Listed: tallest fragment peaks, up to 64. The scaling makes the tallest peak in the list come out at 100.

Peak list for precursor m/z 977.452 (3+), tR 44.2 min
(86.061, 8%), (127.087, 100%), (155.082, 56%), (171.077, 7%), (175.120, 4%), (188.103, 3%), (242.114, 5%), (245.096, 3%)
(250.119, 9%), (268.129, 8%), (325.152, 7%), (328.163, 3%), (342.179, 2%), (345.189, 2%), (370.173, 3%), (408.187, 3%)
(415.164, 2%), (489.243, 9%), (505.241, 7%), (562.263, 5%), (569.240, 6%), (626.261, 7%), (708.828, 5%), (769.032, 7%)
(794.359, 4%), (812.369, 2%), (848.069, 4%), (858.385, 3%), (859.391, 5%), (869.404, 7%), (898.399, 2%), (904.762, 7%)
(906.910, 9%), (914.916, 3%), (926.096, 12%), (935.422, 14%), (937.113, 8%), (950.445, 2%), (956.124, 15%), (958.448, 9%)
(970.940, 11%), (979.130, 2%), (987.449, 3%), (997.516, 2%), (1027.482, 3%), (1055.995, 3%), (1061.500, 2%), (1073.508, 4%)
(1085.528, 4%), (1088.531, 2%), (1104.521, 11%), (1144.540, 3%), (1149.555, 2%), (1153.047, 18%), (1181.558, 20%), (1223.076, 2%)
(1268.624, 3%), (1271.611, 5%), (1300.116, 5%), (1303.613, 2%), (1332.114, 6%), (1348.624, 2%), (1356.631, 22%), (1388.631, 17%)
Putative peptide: GPP[+15.9949]GPM[+15.9949]GPPGLAGPP[+15.9949]GESGREGSPGAEGSP[+15.9949]GR (0.40) / GPP[+15.9949]GP[+15.9949]MGPPGLAGPP[+15.9949]GESGREGSPGAEGSP[+15.9949]GR (0.25) / GPP[+15.9949]GPM[+15.9949]GPPGLAGPPGESGREGSP[+15.9949]GAEGSP[+15.9949]GR (0.05) / another sequence or form (0.30)
The site of the modification is ambiguous.
Measured neutral mass: 2929.334 Da
Ions assigned for the leading candidate: 175.120 (y1), 345.189 (y3), 489.243 (y5), 987.449 (y11), 708.828 (y15(2+)), 858.385 (y18(2+)), 906.910 (y19(2+)), 935.422 (y20(2+)), 970.940 (y21(2+)), 1027.482 (y22(2+)), 1055.995 (y23(2+)), 1104.521 (y24(2+)), 1153.047 (y25(2+)), 1181.558 (y26(2+)), 1303.613 (y28(2+)), 1332.114 (y29(2+)), 1388.631 (y30(2+)), 926.096 (y30(3+)), 958.448 (y31(3+)), 155.082 (b2), 268.129 (b3), 325.152 (b4), 569.240 (b6), 626.261 (b7), 328.163 (y3-NH3), 898.399 (y19-NH3(2+)), 1144.540 (y25-NH3(2+)), 1271.611 (y28-CH4SO(2+)), 1300.116 (y29-CH4SO(2+)), 1356.631 (y30-CH4SO(2+)), 250.119 (b3-H2O), 505.241 (b6-CH4SO), 562.263 (b7-CH4SO), 997.516 (b12-CH4SO), 127.087 (a2), 956.124 (parent-CH4SO(3+)), 171.077 (int(P[+15.9949]G)), 242.114 (int(GSP)), 245.096 (int(PM[+15.9949])), 415.164 (int(P[+15.9949]GPM[+15.9949]))

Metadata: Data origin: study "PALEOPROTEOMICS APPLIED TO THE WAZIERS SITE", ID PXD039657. Sample conditions: material: ancient bone (Pleistocene); extract: eFASP tryptic digest. Cleaved with trypsin. Spectra were acquired on Q Exactive Plus.